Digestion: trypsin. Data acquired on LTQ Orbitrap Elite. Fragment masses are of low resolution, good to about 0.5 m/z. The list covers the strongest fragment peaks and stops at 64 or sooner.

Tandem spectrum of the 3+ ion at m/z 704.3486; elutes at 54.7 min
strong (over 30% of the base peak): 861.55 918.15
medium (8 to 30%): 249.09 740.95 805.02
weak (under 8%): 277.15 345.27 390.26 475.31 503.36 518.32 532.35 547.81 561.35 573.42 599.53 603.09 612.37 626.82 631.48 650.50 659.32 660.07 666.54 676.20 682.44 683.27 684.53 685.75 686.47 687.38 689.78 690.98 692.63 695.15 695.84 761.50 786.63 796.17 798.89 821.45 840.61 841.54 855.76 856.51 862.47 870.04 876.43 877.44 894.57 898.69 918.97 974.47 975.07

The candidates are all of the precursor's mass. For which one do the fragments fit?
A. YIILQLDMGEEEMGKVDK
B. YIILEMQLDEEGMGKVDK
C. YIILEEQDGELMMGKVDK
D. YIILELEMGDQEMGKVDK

Answer: A
The number of matched b and y ions is 13 for A, 7 for B, 9 for C and 7 for D.

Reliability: 0.99
Interpreted peaks: y12^2 = 684.53, y13^2 = 740.95, y14^2 = 805.02, y15^2 = 861.55, y16^2 = 918.15, b2 = 277.15, b3 = 390.26, a2 = 249.09